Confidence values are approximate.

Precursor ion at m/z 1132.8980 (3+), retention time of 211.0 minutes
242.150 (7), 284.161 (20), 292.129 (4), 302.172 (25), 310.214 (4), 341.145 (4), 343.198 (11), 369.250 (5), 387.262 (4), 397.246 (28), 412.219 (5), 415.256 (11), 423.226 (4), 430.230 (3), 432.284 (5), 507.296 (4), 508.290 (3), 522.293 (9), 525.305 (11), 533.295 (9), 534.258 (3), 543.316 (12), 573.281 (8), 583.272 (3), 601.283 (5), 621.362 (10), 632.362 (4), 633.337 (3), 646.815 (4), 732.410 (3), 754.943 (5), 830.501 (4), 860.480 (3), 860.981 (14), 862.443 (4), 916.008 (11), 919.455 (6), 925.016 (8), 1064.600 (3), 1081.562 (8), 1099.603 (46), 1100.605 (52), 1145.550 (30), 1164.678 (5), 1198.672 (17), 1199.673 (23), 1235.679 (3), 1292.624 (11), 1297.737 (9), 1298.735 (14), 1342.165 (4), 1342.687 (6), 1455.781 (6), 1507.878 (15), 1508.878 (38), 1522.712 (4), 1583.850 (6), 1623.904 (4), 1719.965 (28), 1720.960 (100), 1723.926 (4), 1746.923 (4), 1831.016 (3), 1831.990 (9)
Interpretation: SEEALALPRDFLLGAYQTEFPEGPTEQLM(ox)K, probability 0.90
Molecular formula: C152H234N36O50S
Error: +3.7 ppm
Matched intensity: 15%
Cleavages seen: 11 of 29
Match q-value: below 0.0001
Protein match: Bifunctional epoxide hydrolase 2 (Ephx2, P34914)
Residues: 26-55
Taxon: Mus musculus
Precursor neutral mass: 3395.672 Da
Residues whose order the peaks leave open: S1-A6, P8-L12, G14-A15, T18-E19, P21-E22, P24-K30
Explained peaks: 573.281 = y(10)++; 583.272 = b(6)-H2O; 601.283 = b(6); 646.815 = y(11)++; 862.443 = y(7); 919.455 = y(8); 1081.562 = y(10)-CH4SO; 1145.550 = y(10); 1292.624 = y(11); 1342.165 = y(23)++; 1342.687 = b(12); 1455.781 = b(13); 1522.712 = y(13); 1583.850 = b(15); 1746.923 = b(16)
Probably mixed in: SLTIQPDPIVVPGDVVVSLEGK [z=2] - 302.172 = b(3); 415.256 = b(4); 533.295 = y(5); 543.316 = b(5); 632.362 = y(6); 830.501 = y(8); 1064.600 = b(10); 1099.603 = y(11); 1198.672 = y(12); 1297.737 = y(13); 1507.878 = y(15); 1719.965 = y(17)

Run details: Source organism: Mus musculus. The study asks how the mRNA-binding protein CLUH organises mitochondrial metabolism in liver cells in response to nutrients. Label-free proteomics compared primary hepatocytes from liver-specific Cluh knockout mice and wild-type littermates, under basal glucose-rich medium and after 2 h of HBSS starvation. Sample conditions: material: primary hepatocytes; genotype: liver-specific Cluh knockout. Digestion: trypsin. Fragmentation was carried out by HCD, with Q Exactive as the instrument.